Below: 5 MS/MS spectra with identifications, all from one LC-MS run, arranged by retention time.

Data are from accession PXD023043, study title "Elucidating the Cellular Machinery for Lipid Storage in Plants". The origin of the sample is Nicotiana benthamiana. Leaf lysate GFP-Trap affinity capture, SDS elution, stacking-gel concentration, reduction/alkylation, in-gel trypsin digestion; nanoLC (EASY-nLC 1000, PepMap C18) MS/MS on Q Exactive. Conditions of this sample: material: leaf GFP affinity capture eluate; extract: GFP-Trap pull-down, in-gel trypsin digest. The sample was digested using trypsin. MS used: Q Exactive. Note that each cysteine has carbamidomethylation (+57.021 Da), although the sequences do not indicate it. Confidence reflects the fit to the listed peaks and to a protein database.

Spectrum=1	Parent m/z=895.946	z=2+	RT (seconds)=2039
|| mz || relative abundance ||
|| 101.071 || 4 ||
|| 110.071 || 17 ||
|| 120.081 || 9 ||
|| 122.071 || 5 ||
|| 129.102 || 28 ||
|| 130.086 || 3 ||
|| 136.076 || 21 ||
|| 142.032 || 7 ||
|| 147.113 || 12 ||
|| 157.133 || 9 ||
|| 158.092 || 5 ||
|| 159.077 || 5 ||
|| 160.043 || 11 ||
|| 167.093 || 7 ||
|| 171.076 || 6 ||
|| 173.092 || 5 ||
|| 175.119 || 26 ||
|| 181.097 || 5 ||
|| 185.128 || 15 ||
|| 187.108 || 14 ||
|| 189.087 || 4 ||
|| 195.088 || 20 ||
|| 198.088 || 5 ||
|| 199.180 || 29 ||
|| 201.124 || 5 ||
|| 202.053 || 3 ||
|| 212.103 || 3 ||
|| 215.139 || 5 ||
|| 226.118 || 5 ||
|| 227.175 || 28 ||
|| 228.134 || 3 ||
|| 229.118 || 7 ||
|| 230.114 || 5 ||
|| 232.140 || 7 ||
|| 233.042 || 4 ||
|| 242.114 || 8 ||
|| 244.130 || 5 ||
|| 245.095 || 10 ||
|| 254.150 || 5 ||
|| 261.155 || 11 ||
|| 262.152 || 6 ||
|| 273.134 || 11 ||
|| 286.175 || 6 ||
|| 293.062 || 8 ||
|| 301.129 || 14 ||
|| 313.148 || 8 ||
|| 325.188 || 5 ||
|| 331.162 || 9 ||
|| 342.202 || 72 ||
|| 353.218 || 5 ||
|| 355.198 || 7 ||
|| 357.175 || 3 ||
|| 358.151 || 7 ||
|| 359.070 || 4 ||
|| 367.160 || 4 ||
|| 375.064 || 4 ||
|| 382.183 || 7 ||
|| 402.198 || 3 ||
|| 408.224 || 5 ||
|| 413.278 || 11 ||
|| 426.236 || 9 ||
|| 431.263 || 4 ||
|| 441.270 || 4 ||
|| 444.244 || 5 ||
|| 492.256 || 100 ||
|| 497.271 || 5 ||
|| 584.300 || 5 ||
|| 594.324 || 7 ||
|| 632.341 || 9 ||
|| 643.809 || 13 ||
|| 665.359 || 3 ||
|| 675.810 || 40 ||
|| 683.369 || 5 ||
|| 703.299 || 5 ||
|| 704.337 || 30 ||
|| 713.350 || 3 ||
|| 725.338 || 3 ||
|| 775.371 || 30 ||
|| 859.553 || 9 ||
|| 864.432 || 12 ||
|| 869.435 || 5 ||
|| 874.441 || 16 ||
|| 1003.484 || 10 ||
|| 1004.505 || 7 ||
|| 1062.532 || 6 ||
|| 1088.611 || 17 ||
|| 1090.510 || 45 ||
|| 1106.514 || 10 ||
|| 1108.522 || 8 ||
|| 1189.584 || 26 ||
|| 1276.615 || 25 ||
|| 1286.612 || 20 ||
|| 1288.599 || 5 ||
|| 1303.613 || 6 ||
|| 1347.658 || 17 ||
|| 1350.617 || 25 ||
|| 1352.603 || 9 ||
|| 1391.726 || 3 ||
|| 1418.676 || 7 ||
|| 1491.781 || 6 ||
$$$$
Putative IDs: {"LAASATSVSEVAPDPYGR": 0.90}
Assigned peaks:
136.076: imm. Y
157.133: a2
158.092: y1-17
175.119: y1
185.128: b2
212.103: internal AAS-18
230.114: internal AAS
232.140: y2
325.188: b4-18
331.162: internal ASAT
492.256: y4
497.271: b6-18
584.300: b7-18
683.369: b8-18
704.337: y6
775.371: y7
874.441: y8
1003.484: y9
1090.510: y10
1189.584: y11
1276.615: y12

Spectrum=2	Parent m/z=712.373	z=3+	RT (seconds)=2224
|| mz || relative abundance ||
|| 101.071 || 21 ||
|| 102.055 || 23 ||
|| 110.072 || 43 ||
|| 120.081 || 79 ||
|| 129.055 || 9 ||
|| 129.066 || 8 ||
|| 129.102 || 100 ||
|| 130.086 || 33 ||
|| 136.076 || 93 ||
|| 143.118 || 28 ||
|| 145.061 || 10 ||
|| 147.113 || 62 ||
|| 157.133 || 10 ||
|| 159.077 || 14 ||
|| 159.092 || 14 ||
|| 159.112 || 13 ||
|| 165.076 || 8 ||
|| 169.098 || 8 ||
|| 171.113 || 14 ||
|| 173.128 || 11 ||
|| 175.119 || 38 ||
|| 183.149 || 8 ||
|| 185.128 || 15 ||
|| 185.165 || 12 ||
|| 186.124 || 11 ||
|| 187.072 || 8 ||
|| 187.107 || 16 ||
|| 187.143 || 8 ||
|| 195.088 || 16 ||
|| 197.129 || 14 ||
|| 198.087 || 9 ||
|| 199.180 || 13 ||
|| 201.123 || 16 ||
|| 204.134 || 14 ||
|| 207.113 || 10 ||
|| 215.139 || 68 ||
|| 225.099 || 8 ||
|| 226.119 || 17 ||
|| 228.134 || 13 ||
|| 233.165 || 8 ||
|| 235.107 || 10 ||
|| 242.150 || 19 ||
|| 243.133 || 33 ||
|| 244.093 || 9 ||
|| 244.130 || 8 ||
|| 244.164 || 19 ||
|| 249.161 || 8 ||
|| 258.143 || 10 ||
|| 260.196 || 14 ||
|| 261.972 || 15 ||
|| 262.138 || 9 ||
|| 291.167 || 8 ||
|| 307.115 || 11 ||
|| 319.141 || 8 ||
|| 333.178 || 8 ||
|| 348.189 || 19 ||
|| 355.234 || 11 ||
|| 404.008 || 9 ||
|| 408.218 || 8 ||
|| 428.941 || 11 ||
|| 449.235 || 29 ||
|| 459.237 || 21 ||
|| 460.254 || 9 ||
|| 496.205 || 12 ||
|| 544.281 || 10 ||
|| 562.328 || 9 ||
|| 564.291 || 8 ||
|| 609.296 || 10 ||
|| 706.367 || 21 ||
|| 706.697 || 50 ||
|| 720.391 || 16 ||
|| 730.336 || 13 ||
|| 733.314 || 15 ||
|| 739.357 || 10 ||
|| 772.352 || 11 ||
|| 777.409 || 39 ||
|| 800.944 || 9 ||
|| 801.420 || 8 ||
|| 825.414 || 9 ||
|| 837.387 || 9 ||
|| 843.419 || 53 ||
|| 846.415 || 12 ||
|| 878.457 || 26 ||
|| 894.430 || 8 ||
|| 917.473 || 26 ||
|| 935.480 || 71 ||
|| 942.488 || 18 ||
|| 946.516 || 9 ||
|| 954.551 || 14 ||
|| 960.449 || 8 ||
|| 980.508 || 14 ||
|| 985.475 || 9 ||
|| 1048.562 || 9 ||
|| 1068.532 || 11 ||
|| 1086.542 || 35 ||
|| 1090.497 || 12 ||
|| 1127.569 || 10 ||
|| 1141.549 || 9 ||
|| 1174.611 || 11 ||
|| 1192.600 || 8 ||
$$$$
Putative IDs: {"GSN[Deamidated]GKVDALVSGIGTGGTITGSGK at M+1": 0.90}
Assigned peaks:
129.102: y1-18
130.086: y1-17
145.061: b2
147.113: y1
186.124: y2-18
187.107: y2-17
204.134: y2
226.119: internal VSG-18
228.134: internal GIG
244.130: internal VSG
258.143: internal SGI
291.167: y3
348.189: y4
449.235: y5
459.237: y11-18^2+
706.367: precursor-17^3+
706.697: precursor-17^3+ iso1
720.391: y8
730.336: b8
777.409: y9
825.414: b9-18
843.419: b9
878.457: y10
917.473: y11-18
935.480: y11
942.488: b10
1048.562: y12
1068.532: b12-18
1086.542: b12
1174.611: y14-18

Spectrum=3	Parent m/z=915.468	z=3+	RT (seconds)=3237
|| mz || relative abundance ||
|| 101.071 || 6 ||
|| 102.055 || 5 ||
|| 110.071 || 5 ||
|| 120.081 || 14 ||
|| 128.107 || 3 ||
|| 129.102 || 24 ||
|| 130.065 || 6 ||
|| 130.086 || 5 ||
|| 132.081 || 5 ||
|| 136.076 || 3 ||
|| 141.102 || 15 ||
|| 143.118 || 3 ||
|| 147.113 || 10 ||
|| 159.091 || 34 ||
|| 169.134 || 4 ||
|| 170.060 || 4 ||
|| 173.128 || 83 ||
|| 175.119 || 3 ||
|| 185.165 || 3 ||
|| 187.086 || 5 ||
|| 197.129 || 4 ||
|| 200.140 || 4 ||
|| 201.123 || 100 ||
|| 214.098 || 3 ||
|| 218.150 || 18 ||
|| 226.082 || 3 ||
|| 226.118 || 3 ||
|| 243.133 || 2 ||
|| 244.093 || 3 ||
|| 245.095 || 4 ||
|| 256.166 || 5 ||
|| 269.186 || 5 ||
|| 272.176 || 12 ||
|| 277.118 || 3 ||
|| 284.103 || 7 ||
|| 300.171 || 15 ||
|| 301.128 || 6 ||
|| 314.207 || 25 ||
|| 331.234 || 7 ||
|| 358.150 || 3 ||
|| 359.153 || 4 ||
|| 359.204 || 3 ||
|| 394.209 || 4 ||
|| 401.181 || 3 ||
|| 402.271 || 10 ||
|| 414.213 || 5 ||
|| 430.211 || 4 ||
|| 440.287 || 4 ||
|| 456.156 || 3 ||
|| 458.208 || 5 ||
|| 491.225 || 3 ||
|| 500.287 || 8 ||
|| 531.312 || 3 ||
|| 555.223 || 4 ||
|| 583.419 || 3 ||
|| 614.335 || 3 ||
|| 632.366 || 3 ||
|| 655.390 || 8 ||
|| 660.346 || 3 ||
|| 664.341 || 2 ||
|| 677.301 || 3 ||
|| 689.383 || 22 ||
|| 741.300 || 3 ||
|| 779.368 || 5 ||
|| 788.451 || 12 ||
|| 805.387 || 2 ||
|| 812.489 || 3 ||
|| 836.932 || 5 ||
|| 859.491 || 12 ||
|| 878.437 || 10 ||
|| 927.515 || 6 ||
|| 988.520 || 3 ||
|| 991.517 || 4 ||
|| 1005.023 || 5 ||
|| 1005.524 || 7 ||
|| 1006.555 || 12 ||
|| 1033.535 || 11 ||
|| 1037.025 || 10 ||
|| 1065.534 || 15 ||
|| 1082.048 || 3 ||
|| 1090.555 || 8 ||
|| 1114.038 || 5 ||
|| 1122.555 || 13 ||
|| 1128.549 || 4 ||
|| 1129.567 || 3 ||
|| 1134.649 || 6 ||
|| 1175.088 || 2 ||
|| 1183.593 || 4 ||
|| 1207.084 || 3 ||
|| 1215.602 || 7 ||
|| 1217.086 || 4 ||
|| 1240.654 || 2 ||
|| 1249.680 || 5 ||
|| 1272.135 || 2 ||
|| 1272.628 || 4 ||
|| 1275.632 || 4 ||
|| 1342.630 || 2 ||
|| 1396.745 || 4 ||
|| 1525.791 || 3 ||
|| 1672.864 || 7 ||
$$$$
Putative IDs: {"TVIWNGPM[Oxidation]GVFEFDKFAVGTEAIAK at M+1": 0.98}
Assigned peaks:
102.055: imm. E
120.081: imm. F
129.102: y1-18
130.086: y1-17
147.113: y1
159.091: imm. W
173.128: a2
200.140: y2-18
201.123: b2
218.150: y2
245.095: internal PM[Oxidation]
256.166: internal AIA
272.176: internal IW-28
277.118: internal FE
300.171: internal IW
301.128: internal WN
314.207: b3
331.234: y3
358.150: internal WNG
359.153: internal GTEA
402.271: y4
414.213: internal IWN
500.287: b4
531.312: y5
614.335: b5
632.366: y6
677.301: internal PM[Oxidation]GVFE
689.383: y7
788.451: y8
836.932: y15^2+
859.491: y9
1005.023: y19-64^2+
1005.524: y19-64^2+ iso1
1006.555: y10
1033.535: y20-64^2+
1037.025: y19^2+
1065.534: y20^2+
1090.555: y21-64^2+
1114.038: y21-17^2+
1122.555: y21^2+
1134.649: y11
1183.593: y22-64^2+
1207.084: b22^2+
1215.602: y22^2+
1249.680: y12
1272.135: y23^2+
1272.628: y23^2+ iso1
1396.745: y13
1525.791: y14
1672.864: y15

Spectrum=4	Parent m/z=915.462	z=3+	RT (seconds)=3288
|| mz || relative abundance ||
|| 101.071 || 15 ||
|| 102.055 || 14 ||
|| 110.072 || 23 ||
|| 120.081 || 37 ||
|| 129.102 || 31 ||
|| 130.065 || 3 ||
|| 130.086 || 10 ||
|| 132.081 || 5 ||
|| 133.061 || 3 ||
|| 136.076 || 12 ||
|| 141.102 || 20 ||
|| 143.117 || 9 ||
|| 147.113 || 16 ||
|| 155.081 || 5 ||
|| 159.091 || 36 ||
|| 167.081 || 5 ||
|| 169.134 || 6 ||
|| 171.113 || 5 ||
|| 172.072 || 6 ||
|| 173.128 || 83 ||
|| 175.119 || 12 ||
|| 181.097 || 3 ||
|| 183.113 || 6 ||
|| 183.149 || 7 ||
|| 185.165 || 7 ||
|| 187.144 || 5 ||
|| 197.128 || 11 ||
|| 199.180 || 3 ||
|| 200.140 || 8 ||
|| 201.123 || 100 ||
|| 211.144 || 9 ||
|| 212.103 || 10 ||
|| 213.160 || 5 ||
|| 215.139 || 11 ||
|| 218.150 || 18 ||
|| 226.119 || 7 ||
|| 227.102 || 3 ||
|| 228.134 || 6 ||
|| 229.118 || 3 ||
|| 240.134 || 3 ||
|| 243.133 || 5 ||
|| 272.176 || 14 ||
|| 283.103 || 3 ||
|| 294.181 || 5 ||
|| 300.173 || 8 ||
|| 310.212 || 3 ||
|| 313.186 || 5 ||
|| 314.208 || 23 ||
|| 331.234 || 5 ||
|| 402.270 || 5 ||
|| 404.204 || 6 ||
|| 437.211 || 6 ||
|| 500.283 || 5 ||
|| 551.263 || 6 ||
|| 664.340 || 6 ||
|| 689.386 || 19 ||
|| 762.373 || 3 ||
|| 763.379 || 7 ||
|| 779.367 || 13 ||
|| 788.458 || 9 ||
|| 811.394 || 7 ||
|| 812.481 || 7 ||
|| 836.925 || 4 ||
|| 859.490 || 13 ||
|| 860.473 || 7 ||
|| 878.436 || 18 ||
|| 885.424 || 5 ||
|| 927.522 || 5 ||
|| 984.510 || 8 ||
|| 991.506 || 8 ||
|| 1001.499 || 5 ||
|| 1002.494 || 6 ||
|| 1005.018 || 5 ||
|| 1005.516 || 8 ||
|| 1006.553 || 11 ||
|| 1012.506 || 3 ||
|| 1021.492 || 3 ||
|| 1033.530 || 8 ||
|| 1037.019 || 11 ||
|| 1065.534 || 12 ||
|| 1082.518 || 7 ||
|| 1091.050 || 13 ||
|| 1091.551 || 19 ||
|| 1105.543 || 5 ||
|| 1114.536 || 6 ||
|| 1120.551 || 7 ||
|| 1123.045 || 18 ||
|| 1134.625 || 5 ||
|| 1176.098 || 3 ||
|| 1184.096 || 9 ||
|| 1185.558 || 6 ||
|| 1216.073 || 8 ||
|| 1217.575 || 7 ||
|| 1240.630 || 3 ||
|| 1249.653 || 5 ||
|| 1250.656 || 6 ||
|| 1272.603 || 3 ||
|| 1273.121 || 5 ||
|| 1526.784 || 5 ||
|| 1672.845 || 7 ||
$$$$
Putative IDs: {"TVIWN[Deamidated]GPM[Oxidation]GVFEFDKFAVGTEAIAK": 0.98}
Assigned peaks:
102.055: imm. E
120.081: imm. F
129.102: y1-18
130.086: y1-17
143.117: internal AV-28
147.113: y1
155.081: internal GP
159.091: imm. W
171.113: internal AV
173.128: a2
183.113: b2-18
185.165: internal VI-28
200.140: y2-18
201.123: b2
213.160: internal VI
218.150: y2
228.134: internal AVG
272.176: internal IW-28
300.173: internal IW
314.208: b3
331.234: y3
402.270: y4
500.283: b4
689.386: y7
788.458: y8
836.925: y15^2+
859.490: y9
1005.018: y19-64^2+
1005.516: y19-64^2+ iso1
1006.553: y10
1033.530: y20-64^2+
1037.019: y19^2+
1065.534: y20^2+
1091.050: y21-64^2+
1091.551: y21-64^2+ iso1
1114.536: y21-17^2+
1123.045: y21^2+
1216.073: y22^2+
1240.630: y23-64^2+
1272.603: y23^2+
1672.845: y15

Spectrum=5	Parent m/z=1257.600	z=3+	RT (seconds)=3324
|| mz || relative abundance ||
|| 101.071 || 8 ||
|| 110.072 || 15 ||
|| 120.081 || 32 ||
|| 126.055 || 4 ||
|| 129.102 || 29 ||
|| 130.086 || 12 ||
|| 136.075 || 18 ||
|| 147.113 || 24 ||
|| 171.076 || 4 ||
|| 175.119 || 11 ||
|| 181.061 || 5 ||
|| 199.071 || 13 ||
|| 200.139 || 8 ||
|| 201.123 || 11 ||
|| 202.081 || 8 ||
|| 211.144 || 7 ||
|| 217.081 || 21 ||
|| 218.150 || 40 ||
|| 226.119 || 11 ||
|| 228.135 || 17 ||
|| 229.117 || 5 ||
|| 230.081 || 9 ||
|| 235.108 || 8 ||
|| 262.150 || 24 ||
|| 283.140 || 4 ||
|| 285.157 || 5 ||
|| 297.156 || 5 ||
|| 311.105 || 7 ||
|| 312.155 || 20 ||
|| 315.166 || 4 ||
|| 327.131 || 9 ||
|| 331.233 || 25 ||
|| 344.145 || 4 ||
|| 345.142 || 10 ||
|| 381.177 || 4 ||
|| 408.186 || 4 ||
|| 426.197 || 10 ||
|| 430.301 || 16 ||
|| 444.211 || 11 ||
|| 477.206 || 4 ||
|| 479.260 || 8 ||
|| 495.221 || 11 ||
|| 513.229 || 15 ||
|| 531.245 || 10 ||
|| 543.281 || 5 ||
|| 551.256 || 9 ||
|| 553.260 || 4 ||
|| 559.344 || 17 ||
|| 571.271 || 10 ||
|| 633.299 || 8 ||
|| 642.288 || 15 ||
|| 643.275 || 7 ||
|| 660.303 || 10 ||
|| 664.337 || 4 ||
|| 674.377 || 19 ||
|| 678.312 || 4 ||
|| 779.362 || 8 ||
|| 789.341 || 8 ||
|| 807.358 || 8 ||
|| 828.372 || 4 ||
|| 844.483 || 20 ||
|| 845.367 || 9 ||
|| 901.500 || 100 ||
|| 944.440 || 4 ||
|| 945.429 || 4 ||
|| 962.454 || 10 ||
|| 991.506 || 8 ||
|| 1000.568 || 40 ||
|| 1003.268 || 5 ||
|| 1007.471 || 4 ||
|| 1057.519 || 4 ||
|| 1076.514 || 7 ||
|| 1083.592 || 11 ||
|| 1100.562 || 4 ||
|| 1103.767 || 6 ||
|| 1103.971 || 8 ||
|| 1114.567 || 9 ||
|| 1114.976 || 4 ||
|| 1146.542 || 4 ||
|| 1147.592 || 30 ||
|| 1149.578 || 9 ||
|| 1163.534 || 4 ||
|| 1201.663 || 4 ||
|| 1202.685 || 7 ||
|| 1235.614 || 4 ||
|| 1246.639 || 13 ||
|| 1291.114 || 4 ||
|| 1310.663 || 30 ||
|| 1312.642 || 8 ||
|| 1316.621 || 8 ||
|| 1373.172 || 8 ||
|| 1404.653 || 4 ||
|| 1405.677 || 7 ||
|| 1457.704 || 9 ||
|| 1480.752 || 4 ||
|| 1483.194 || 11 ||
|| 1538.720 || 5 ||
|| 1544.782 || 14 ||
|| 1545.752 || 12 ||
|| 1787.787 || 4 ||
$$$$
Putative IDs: {"ESINSFQGVLDGKYDDLSEQSFYM[Oxidation]VGGIDEVIAK at M+1": 0.85}
Assigned peaks:
101.071: imm. Q
120.081: imm. F
129.102: y1-18
130.086: y1-17
136.075: imm. Y
147.113: y1
199.071: b2-18
200.139: y2-18
201.123: y2-17
202.081: internal NS
217.081: b2
218.150: y2
228.135: internal IN
229.117: internal LD
235.108: internal SF
285.157: internal QGV
297.156: internal SIN-18
311.105: internal YM[Oxidation]
312.155: b3-18
315.166: internal SIN
327.131: internal SEQ-18
331.233: y3
344.145: internal DDL
345.142: internal SEQ
426.197: b4-18
430.301: y4
444.211: b4
477.206: internal NSFQ
513.229: b5-18
531.245: b5
559.344: y5
660.303: b6-18
674.377: y6
678.312: b6
789.341: b7-17
844.483: y8
845.367: b8-18
901.500: y9
944.440: b9-18
945.429: b9-17
962.454: b9
1000.568: y10
1057.519: b10-18
1147.592: y11
1310.663: y12
1404.653: y25^2+
1538.720: b14
1544.782: y14